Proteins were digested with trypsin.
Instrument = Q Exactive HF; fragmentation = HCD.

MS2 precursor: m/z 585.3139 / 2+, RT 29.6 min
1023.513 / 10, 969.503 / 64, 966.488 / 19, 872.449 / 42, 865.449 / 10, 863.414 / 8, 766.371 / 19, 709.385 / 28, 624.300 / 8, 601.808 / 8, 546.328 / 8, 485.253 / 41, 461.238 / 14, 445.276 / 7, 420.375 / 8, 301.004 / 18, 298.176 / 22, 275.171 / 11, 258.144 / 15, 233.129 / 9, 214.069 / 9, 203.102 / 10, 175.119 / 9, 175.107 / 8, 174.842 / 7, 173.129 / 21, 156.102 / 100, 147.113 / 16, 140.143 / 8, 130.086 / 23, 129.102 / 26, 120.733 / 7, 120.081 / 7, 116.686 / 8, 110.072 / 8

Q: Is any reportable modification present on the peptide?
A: Yes, it has lactylation on K1.

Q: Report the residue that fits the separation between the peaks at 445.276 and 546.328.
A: The spacing comes out at 101.052. That corresponds to threonine (T), residue mass 101.048.

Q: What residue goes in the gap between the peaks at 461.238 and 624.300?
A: It works out to 163.062, which fits tyrosine (Y) (residue mass 163.063).

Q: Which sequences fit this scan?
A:
1) K[Lactyl]PYYTGIQK	high, 90%

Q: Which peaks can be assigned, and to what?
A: 147.113 -> y1 +K, 275.171 -> y2 +Q, 445.276 -> y4 +GI, 546.328 -> y5 +T, 709.385 -> y6 +Y, 872.449 -> y7 +Y, 969.503 -> y8 +P, 485.253 -> y8(2+), 298.176 -> b2 +K[Lactyl]P, 461.238 -> b3 +Y, 624.300 -> b4 +Y, 1023.513 -> b8, 129.102 -> y1-H2O, 130.086 -> y1-NH3, 258.144 -> y2-NH3, 173.129 -> a1

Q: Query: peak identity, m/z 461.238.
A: Assignment for m/z 461.238: b3, i.e. the first 3 residues (KPY), charge 1+.